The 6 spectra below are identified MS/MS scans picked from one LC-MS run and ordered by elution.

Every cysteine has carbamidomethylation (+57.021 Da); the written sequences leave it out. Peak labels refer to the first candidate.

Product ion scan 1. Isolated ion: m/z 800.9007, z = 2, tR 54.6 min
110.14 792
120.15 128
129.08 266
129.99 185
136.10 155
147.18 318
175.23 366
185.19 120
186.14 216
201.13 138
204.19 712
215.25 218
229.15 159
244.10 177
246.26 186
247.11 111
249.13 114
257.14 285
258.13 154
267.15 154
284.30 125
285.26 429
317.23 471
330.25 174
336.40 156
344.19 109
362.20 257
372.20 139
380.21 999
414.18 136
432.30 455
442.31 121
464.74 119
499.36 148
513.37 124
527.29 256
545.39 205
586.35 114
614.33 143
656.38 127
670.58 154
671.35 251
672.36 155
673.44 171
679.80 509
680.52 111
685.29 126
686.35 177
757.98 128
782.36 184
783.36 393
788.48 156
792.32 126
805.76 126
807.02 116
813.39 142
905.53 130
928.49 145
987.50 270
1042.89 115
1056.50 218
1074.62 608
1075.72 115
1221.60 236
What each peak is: 147.18 y1 +K | 204.19 y2 +G | 317.23 y3 +L | 432.30 y4 +D | 545.39 y5 +I | 673.44 y6 +Q | 788.48 y7 +D | 987.50 y9 +AQ | 1074.62 y10 +S | 1221.60 y11 +F | 679.80 y12++ +H | 380.21 b3 +LEH | 527.29 b4 +F | 614.33 b5 +S | 685.29 b6 +A | 813.39 b7 +Q | 928.49 b8 +D | 464.74 b8++ | 1056.50 b9 +Q | 129.08 y1-H2O | 186.14 y2-H2O | 656.38 y6-NH3 | 362.20 b3-H2O | 215.25 a2 | 499.36 a4 | 586.35 a5 | 110.14 Imm-H | 120.15 Imm-F | 1075.72 y10 isotope
Suggested sequence: LEHFSAQDQIDLGK
Confidence: 0.99
Competing matches: -
Formula: C70H109N19O24
Stretches of unproven order: L1-E2

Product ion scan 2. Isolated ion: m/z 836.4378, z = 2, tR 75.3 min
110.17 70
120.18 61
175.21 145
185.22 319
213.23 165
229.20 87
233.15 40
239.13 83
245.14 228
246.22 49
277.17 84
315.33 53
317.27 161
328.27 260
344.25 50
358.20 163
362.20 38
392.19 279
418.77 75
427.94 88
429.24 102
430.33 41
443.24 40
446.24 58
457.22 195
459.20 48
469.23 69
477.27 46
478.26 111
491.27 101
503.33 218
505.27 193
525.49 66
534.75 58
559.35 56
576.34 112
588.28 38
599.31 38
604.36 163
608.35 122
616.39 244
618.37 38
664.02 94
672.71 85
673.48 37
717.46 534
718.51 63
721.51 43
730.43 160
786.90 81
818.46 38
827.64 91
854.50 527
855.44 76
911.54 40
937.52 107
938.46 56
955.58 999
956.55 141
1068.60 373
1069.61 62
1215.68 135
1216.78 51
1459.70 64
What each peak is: 175.21 y1 +R | 246.22 y2 +A | 317.27 y3 +A | 446.24 y4 +E | 503.33 y5 +G | 616.39 y6 +L | 854.50 y8 +HT | 427.94 y8++ | 955.58 y9 +T | 1068.60 y10 +I | 1215.68 y11 +F | 608.35 y11++ | 1459.70 y13 +DE | 730.43 y13++ | 786.90 y14++ +L | 213.23 b2 +VL | 328.27 b3 +D | 457.22 b4 +E | 604.36 b5 +F | 818.46 b7 +IT | 229.20 y2-NH3 | 418.77 y8-H2O++ | 664.02 y12-H2O++ | 721.51 y13-H2O++ | 185.22 a2 | 576.34 a5 | 429.24 y4-NH3 or a4 | 478.26 y9++ or b8++ | 717.46 y7 or b6 | 937.52 b8-H2O or y9-H2O | 827.64 prec-H2O++ | 110.17 Imm-H | 120.18 Imm-F | 855.44 y8 isotope | 956.55 y9 isotope | 1069.61 y10 isotope | 1216.78 y11 isotope
Suggested sequence: VLDEFITHTLGEAAR
Confidence: 0.99
Competing matches: -
Formula: C74H118N20O24
Stretches of unproven order: H8-T9

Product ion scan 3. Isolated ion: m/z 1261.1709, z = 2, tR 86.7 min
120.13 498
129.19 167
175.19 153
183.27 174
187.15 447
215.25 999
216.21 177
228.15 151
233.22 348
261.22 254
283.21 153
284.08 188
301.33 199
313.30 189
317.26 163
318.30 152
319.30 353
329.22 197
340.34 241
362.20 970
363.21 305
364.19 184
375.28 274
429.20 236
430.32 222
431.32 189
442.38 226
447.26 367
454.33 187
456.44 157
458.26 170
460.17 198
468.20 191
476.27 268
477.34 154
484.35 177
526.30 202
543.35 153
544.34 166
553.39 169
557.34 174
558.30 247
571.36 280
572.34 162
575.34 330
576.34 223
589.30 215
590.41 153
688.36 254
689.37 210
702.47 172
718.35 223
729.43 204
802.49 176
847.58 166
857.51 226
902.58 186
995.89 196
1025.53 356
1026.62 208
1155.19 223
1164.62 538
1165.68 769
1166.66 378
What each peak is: 319.30 y3 +ATK | 447.26 y4 +Q | 575.34 y5 +Q | 688.36 y6 +I | 1164.62 y10 | 215.25 b2 +TL | 362.20 b3 +F | 589.30 b6 +IGG | 702.47 b7 +L | 129.19 y1-H2O | 429.20 y4-H2O | 557.34 y5-H2O | 558.30 y5-NH3 | 571.36 b6-H2O | 187.15 a2 | 802.49 a8 | 120.13 Imm-F | 363.21 b3 isotope
Suggested sequence: TLFIGGLQGAANDVPHEIIQQATK
Confidence: 0.90
Competing matches: -
Formula: C112H181N31O35
Stretches of unproven order: T1-L2, I4-G6, Q8-V14, P15-I18, A22-K24

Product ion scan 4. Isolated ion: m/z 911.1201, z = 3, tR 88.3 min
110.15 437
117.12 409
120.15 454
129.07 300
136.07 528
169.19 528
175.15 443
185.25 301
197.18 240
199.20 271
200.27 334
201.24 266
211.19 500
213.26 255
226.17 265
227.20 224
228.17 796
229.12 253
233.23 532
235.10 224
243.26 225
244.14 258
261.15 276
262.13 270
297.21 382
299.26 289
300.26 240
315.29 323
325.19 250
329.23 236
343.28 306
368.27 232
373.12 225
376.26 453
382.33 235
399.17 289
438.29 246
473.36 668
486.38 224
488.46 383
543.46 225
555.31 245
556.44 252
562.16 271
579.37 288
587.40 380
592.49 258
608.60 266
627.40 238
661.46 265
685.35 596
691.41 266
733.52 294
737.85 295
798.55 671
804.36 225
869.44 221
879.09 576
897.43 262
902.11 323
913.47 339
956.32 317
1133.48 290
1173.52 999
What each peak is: 175.15 y1 +R | 473.36 y4 +ALN | 685.35 y6 +PD | 343.28 y6++ | 798.55 y7 +L | 913.47 y8 +D | 587.40 y10++ +PY | 228.17 b2 +VQ | 315.29 b3 +S | 592.49 b11++ | 297.21 b3-H2O | 368.27 b4-H2O | 200.27 a2 | 1173.52 y10 or y20++ | 110.15 Imm-H | 120.15 Imm-F | 136.07 Imm-Y
Suggested sequence: VQSAFGNDVQHVYLPYDLPDALNR
Confidence: 0.90
Competing matches: -
Formula: C123H183N33O38
Stretches of unproven order: V1-Q2, A4-H11, V12-L14, P15-Y16, P19-D20, A21-N23

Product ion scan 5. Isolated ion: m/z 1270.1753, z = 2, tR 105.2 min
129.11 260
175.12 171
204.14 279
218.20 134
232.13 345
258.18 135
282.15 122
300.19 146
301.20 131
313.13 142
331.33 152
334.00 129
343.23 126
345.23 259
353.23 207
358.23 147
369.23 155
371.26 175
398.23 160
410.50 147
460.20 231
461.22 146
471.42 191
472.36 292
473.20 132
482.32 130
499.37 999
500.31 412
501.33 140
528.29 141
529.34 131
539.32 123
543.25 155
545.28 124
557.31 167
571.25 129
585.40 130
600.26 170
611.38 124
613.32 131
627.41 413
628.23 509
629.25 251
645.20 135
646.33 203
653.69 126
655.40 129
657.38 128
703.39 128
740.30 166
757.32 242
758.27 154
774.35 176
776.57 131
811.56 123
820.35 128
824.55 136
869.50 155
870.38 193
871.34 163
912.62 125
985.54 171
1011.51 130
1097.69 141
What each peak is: 218.20 y2 +AK | 331.33 y3 +I | 499.37 y5 +PA | 627.41 y6 +K | 1097.69 y10 | 232.13 b2 +CA | 345.23 b3 +I | 460.20 b4 +D | 645.20 b6 +NA | 774.35 b7 +E | 129.11 y1-H2O | 482.32 y5-NH3 | 557.31 b5-NH3 | 628.23 b6-NH3 | 757.32 b7-NH3 | 870.38 b8-NH3 | 204.14 a2 | 869.50 y8 or b8-H2O | 500.31 y5 isotope | 629.25 b6-NH3 isotope | 758.27 b7-NH3 isotope
Suggested sequence: CAIDNAELGNLTGLLDEIKPAIAK
Confidence: 0.99
Competing matches: -
Formula: C110H187N29O37S
Stretches of unproven order: C1-A2, N5-A6, L8-L14, L15-I18, P20-A21, A23-K24

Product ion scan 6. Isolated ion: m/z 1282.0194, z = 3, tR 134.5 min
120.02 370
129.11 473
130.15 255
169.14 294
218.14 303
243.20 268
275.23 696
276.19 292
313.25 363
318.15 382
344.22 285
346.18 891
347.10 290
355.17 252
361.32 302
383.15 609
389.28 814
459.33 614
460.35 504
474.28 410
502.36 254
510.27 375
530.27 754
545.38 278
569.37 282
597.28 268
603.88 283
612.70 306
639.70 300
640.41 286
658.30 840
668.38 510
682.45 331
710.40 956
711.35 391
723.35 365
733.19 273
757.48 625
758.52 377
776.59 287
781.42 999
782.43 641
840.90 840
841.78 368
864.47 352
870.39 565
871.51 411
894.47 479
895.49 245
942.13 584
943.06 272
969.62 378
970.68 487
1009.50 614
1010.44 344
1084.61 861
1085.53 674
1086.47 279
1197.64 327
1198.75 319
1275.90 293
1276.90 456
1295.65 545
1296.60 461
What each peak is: 218.14 y2 +AK | 275.23 y3 +G | 346.18 y4 +A | 459.33 y5 +L | 530.27 y6 +A | 658.30 y7 +Q | 757.48 y8 +V | 870.39 y9 +I | 969.62 y10 +V | 318.15 b3 +LGF | 389.28 b4 +A | 502.36 b5 +I | 710.40 b7 +AH | 781.42 b8 +A | 894.47 b9 +L | 1009.50 b10 +D | 1295.65 b13 +NTA | 129.11 y1-H2O | 640.41 y7-H2O | 603.88 b12-H2O++ | 545.38 a6 | 120.02 Imm-F | 711.35 b7 isotope | 758.52 y8 isotope | 782.43 b8 isotope | 895.49 b9 isotope | 1010.44 b10 isotope | 1296.60 b13 isotope
Suggested sequence: LGFAIAHALDNTAPAVDGIDSDLQNKINVIVQALAGAK
Confidence: 0.99
Competing matches: -
Formula: C170H279N47O54
Stretches of unproven order: L1-F3, A6-H7, N11-A13, P14-N28, A37-K38

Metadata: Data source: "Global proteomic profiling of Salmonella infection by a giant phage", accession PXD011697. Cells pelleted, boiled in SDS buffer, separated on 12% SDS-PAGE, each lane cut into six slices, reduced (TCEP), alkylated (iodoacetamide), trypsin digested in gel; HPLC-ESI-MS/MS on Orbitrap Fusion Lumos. Experimental condition: organism: Salmonella enterica serovar Typhimurium; material: cells; medium: M9CA medium with glucose. The proteins had been digested by trypsin. MS used: Orbitrap Fusion Lumos. Expect fragment mass errors of up to 0.5 m/z.